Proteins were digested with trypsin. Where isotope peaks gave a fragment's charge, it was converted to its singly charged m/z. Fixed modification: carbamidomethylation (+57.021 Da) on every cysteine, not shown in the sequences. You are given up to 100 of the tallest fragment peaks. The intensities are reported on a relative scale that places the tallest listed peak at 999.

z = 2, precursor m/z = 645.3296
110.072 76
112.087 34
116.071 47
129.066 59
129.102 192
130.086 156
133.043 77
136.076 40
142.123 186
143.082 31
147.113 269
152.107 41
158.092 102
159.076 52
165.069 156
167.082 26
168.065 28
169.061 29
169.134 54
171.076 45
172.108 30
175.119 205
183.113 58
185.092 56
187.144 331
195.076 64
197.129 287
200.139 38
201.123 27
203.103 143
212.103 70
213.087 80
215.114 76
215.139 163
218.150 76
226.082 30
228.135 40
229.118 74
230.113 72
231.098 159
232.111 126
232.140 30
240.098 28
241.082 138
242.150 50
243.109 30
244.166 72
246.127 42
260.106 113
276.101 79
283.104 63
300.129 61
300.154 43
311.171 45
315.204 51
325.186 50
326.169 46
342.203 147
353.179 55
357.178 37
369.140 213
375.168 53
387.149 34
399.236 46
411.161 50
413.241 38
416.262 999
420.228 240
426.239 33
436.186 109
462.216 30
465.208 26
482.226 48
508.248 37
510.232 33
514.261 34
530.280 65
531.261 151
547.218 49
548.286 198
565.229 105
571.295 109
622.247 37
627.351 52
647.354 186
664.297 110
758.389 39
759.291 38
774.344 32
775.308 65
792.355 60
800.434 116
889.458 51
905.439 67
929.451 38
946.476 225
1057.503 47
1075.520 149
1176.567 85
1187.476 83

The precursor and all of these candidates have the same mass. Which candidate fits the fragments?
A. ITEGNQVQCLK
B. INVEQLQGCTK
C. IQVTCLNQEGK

Choice A, ITEGNQVQCLK. Match counts for b and y ions: 9 for A, 5 for B and 3 for C.

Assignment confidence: very strong
Assigned peaks:
y1-H2O 129.102
y1-NH3 130.086
imm C(cam) 133.043
y1 147.113
a2 187.144
b2-H2O 197.129
b2 215.139
internal-GNQ 300.129
b3-H2O 326.169
y3 420.228
y4-NH3 531.261
y4 548.286
y5 647.354
y6-NH3 758.389
y7 889.458
y8-NH3 929.451
y8 946.476
y9-H2O 1057.503
y9 1075.520
y10 1176.567